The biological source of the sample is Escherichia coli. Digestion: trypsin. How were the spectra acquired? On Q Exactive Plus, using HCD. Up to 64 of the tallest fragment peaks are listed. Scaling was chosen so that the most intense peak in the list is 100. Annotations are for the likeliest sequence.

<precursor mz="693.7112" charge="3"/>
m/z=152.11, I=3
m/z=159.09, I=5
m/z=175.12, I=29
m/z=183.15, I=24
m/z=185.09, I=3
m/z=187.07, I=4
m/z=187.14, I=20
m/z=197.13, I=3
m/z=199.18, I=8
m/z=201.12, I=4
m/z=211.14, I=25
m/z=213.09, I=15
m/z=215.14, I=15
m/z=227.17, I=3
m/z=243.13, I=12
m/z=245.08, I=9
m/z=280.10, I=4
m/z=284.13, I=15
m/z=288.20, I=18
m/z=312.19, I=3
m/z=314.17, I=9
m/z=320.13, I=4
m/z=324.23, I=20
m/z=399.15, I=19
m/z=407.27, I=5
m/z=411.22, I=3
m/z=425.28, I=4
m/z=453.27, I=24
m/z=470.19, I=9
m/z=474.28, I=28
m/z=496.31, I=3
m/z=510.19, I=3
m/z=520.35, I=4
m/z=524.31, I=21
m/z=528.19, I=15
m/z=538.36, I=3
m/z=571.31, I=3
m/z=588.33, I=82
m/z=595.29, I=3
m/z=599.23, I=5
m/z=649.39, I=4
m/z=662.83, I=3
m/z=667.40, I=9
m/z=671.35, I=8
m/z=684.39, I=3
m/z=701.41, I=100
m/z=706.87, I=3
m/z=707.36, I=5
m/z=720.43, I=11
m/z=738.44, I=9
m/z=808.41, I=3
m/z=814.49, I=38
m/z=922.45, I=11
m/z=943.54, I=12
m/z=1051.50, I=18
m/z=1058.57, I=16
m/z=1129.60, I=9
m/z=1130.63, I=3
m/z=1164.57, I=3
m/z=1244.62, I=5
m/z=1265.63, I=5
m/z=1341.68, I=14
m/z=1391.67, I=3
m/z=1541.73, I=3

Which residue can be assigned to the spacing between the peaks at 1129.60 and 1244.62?
The spacing of 115.02 matches aspartate (D), whose residue mass is 115.03.

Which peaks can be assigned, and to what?
y1 175.12
y2 288.20
y3 474.28
y4 588.33
y5 701.41
y6 814.49
y7 943.54
y8 1058.57
y9 1129.60
y10 1244.62
y11 1341.68
y11++ 671.35
y12++ 706.87
b2 215.14
b3 312.19
b4 425.28
b5 538.36
b6 667.40
b7 738.44
b12 1265.63
y4-NH3 571.31
y5-NH3 684.39
y11-NH3++ 662.83
b2-H2O 197.13
b4-H2O 407.27
b5-H2O 520.35
b6-H2O 649.39
b7-H2O 720.43
a2 187.14
int(PL-CO) 183.15
int(PD-CO) 185.09
int(DA) 187.07
int(LL-CO) 199.18
int(PL) 211.14
int(PD) 213.09
int(LL) 227.17
int(LE) 243.13
int(DE) 245.08
int(APD) 284.13
int(LEA) 314.17
int(PLL) 324.23
int(PDAD) 399.15
int(LEAP) 411.22
int(PLLE) 453.27
int(PLLEA) 524.31
int(PDADE) 528.19
immonium W 159.09

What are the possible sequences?
LTPLLEAPDADELLNWLR (prob. 99%)

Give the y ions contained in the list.
y1, y2, y3, y4, y5, y6, y7, y8, y9, y10, y11 and y12.

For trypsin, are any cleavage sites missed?
Missed sites: 0.

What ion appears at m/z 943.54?
m/z 943.54 is due to y7, that is, the last 7 residues (ELLNWLR), charge 1+.